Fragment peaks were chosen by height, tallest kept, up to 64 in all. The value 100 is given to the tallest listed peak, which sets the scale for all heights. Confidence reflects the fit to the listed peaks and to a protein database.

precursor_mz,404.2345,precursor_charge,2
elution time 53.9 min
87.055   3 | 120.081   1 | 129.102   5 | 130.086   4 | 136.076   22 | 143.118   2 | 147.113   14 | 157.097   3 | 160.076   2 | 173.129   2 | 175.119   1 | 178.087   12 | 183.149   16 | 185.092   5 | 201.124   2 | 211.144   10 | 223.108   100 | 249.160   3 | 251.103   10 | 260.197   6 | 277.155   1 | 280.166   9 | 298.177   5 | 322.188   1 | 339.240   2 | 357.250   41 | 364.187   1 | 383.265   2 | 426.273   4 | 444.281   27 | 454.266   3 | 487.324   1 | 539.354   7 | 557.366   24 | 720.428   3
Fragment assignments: 147.113 y1 +K | 260.197 y2 +L | 357.250 y3 +P | 444.281 y4 +S | 557.366 y5 +I | 720.428 y6 +Y | 251.103 b2 +SY | 364.187 b3 +I | 129.102 y1-H2O | 130.086 y1-NH3 | 339.240 y3-H2O | 426.273 y4-H2O | 539.354 y5-H2O | 223.108 a2 | 157.097 internal-SP-CO | 173.129 internal-IS-CO | 183.149 internal-PL-CO | 185.092 internal-SP | 201.124 internal-IS | 211.144 internal-PL | 249.160 internal-YI-CO | 277.155 internal-YI | 280.166 internal-ISP-H2O | 298.177 internal-ISP | 136.076 Imm-Y
Best candidate: SYISPLK (50%); else SYLSPIK (50%)
Mass alone cannot separate the I and L versions.

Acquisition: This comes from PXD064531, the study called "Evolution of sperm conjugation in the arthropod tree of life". Recorded for this sample: organism: Lepyronia quadrangularis; material: spermatostyles (pooled from several males); extract: SDS-PAGE gel slice, in-gel tryptic digest; fraction: gel slice 2. Proteins were subjected to digestion with trypsin. Data acquired on Orbitrap Fusion Lumos.